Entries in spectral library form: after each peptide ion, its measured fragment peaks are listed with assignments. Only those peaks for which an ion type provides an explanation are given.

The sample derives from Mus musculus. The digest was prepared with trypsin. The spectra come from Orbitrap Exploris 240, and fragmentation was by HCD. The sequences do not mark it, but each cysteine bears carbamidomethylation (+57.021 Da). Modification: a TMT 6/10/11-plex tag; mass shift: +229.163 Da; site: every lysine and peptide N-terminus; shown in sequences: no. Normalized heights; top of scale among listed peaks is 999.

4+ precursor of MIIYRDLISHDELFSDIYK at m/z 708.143
(110.071,509) [immonium H]
(120.081,382) [immonium F]
(136.076,164) [immonium Y]
(230.170,199) [tag ion]
(245.077,52) [int(DE)]
(253.093,52) [int(HD)]
(340.125,42) [int(SHD)]
(376.276,450) [y1]
(474.296,49) [b2]
(491.281,86) [b10^3]
(511.289,85) [b6^2]
(529.625,999) [b11^3]
(539.340,976) [y2]
(567.832,85) [b7^2]
(572.639,844) [b12^3]
(587.381,52) [b3]
(610.333,199) [b13^3]
(624.374,220) [b8^2]
(652.425,296) [y3]
(658.885,143) [b9-H2O^2]
(667.890,529) [b9^2]
(736.419,130) [b10^2]
(767.452,231) [y4]
(793.933,405) [b11^2]
(854.484,409) [y5]
(858.454,447) [b12^2]
(914.997,103) [b13^2]
(1001.552,181) [y6]
(1089.558,91) [b16^2]
Assignment confidence: 0.99

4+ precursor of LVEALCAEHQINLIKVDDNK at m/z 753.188
(110.071,999) [immonium H]
(133.043,138) [immonium C(cam)]
(230.170,457) [tag ion]
(237.149,136) [y2-NH3^2]
(343.255,112) [b1]
(376.276,125) [y1]
(490.320,189) [y2]
(571.367,169) [b3]
(588.853,171) [y6^2]
(605.346,190) [y3]
(626.832,228) [b9^2]
(642.404,313) [b4]
(645.397,156) [y7^2]
(690.861,337) [b10^2]
(701.940,125) [y8^2]
(702.441,126) [y8^2 iso1]
(720.373,152) [y4]
(748.928,133) [precursor-NH3^4]
(749.175,152) [precursor-NH3^4 iso1]
(749.426,148) [precursor-NH3^4 iso2]
(755.488,336) [b5]
(758.960,503) [y9^2]
(815.501,457) [y10^2]
(819.441,159) [y5]
(871.018,137) [y11-NH3^2]
(879.531,305) [y11^2]
(915.519,175) [b6]
(948.059,123) [y12^2]
(986.554,191) [b7]
(1115.598,512) [b8]
Assignment confidence: 0.99

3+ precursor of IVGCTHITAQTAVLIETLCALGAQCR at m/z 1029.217
(110.071,999) [immonium H]
(175.119,250) [y1]
(230.170,687) [tag ion]
(449.245,746) [b6^2]
(505.787,259) [b7^2]
(547.306,323) [b8-H2O^2]
(556.311,467) [b8^2]
(582.825,215) [b9-H2O^2]
(591.268,379) [y5]
(591.830,302) [b9^2]
(655.859,559) [b10^2]
(697.378,872) [b11-H2O^2]
(706.382,223) [b11^2]
(706.885,269) [b11^2 iso1]
(732.896,518) [b12-H2O^2]
(741.900,283) [b12^2]
(742.404,397) [b12^2 iso1]
(760.423,370) [b5]
(775.389,201) [y7]
(791.437,445) [b13^2]
(897.484,346) [b6]
(935.420,340) [y8]
(1010.566,247) [b7]
(1149.550,351) [y10]
(1278.597,508) [y11]
(1391.681,441) [y12]
(1504.762,372) [y13]
Assignment confidence: 0.99

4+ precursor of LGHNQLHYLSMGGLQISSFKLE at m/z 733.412
(110.071,197) [immonium H]
(120.081,152) [immonium F]
(136.076,39) [immonium Y]
(148.061,52) [y1]
(214.155,51) [int(QL-CO)]
(230.170,362) [tag ion]
(242.150,62) [int(QL)]
(261.145,80) [y2]
(301.130,29) [int(HY)]
(343.255,28) [b1]
(390.222,107) [b5^2]
(446.764,89) [b6^2]
(464.925,58) [b10^3]
(471.350,41) [int(KL)]
(505.334,85) [int(FK)]
(515.294,576) [b7^2]
(527.612,73) [b12^3]
(537.335,48) [b3]
(546.620,70) [b13^3]
(592.366,146) [int(SFK)]
(596.826,571) [b8^2]
(618.403,306) [y3]
(644.361,26) [b9-H2O^2]
(653.367,434) [b9^2]
(679.399,268) [int(SSFK)]
(687.878,450) [b10-H2O^2]
(696.884,338) [b10^2]
(705.450,47) [int(SFKL)]
(751.445,28) [a5]
(753.399,125) [b11-H2O^2]
(762.403,63) [b11^2]
(765.472,269) [y4]
(779.437,132) [b5]
(790.915,257) [b12^2]
(810.421,75) [b13-H2O^2]
(810.920,82) [b13-NH3^2]
(819.425,999) [b13^2]
(852.504,369) [y5]
(864.526,69) [a6]
(875.968,175) [b14^2]
(892.521,314) [b6]
(921.526,52) [y6-H2O]
(939.536,627) [y6]
(939.997,169) [b15^2]
(1001.584,30) [a7]
(1029.580,151) [b7]
(1052.620,167) [y7]
(1192.645,59) [b8]
(1305.728,42) [b9]
Assignment confidence: 0.99

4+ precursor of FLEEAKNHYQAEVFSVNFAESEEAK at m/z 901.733
(110.071,114) [immonium H]
(120.081,357) [immonium F]
(136.076,133) [immonium Y]
(217.082,57) [int(ES)]
(219.113,57) [int(FA)]
(230.170,88) [tag ion]
(234.124,81) [int(NF-CO)]
(262.119,98) [int(NF)]
(376.283,433) [y1]
(447.320,582) [y2]
(476.611,73) [b8^3]
(530.966,90) [b9^3]
(558.353,58) [y3-H2O]
(573.652,308) [b10^3]
(576.362,546) [y3]
(597.330,264) [b11^3]
(640.345,999) [b12^3]
(645.883,129) [b7^2]
(673.367,546) [b13^3]
(687.395,69) [y4-H2O]
(705.404,288) [y4]
(714.412,347) [b8^2]
(722.390,140) [b14^3]
(751.400,118) [b15^3]
(792.436,599) [y5]
(795.944,253) [b9^2]
(822.439,97) [b17^3]
(859.974,250) [b10^2]
(871.460,91) [b18^3]
(895.493,175) [b11^2]
(903.469,113) [y6-H2O]
(921.479,409) [y6]
(960.014,612) [b12^2]
(992.517,313) [y7]
(1009.548,332) [b13^2]
(1083.084,139) [b14^2]
(1117.593,193) [b15-H2O^2]
(1126.599,72) [b15^2]
(1127.099,127) [b15^2 iso1]
(1139.586,89) [y8]
(1167.631,103) [b16-NH3^2]
(1233.157,85) [b17^2]
(1233.656,165) [b17^2 iso1]
(1253.627,93) [y9]
Assignment confidence: 0.99